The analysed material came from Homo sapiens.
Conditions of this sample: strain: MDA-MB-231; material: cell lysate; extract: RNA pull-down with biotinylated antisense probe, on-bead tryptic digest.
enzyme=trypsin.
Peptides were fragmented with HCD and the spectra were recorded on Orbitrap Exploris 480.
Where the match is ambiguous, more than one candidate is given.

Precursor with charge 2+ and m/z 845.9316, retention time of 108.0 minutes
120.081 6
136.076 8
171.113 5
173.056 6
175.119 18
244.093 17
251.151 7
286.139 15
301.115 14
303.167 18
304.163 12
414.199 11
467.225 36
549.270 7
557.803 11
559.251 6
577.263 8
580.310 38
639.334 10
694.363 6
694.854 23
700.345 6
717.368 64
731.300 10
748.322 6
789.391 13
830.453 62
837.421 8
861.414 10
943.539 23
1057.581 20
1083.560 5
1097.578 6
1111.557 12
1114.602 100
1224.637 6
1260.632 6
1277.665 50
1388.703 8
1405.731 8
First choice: LGDQYGNILHLYER (almost certain, 99%)
PTMs: none; Error: +0.7 ppm; Share of listed intensity explained: 96%; From protein: Pyruvate carboxylase, mitochondrial (PC, P11498); Precursor neutral mass: 1689.849 Da; Specificity: one end was not made by the enzyme; Order taken from the database: none
Annotated peaks:
120.081 6 none
136.076 8 Imm-Y
171.113 5 b2
173.056 6 int GD
175.119 18 y1
244.093 17 int DQ
251.151 7 int LH
286.139 15 b3
301.115 14 int GDQ
303.167 18 none
304.163 12 y2
414.199 11 b4
467.225 36 y3
549.270 7 a5
557.803 11 y9^2+
559.251 6 b5-H2O
577.263 8 b5
580.310 38 y4
639.334 10 y10^2+
694.363 6 none
694.854 23 y11-NH3^2+
700.345 6 y5-NH3
717.368 64 y5
731.300 10 b7-NH3
748.322 6 b7
789.391 13 y13^2+
830.453 62 y6
837.421 8 p-NH3^2+
861.414 10 b8
943.539 23 y7
1057.581 20 y8
1083.560 5 a10
1097.578 6 y9-NH3
1111.557 12 b10
1114.602 100 y9
1224.637 6 b11
1260.632 6 y10-NH3
1277.665 50 y10
1388.703 8 y11-NH3
1405.731 8 y11